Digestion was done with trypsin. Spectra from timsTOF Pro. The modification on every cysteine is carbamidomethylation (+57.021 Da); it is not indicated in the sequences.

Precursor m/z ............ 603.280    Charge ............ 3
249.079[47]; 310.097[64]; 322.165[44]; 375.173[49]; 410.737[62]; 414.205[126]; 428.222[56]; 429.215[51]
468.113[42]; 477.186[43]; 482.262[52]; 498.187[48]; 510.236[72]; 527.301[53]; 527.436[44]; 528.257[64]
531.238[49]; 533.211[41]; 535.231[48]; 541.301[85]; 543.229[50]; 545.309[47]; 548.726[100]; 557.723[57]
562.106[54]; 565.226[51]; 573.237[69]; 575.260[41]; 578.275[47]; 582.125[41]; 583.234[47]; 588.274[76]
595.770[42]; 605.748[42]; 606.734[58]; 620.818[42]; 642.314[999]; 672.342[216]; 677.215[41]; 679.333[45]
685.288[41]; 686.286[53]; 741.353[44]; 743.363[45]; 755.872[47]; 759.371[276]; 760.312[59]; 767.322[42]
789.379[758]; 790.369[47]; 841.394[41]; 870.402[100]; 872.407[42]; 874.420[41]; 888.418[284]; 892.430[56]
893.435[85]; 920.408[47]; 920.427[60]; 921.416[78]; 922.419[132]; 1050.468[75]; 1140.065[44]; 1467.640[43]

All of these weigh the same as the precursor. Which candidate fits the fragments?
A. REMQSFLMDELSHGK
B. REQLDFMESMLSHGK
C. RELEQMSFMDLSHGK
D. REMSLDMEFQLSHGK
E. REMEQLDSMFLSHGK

(B)
b and y ions matched: 4 for A, 11 for B, 4 for C, 3 for D and 3 for E.

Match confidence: very high
Labelled peaks: 642.314 b5, 789.379 b6, 888.418 y8, 759.371 y7, 672.342 y6, 414.205 b3, 870.402 y8-H2O, 541.301 y5, 510.236 y9^2, 920.427 b7, 892.430 a7, 428.222 y4, 741.353 y7-H2O, 1467.640 b12, 575.260 y10-NH3^2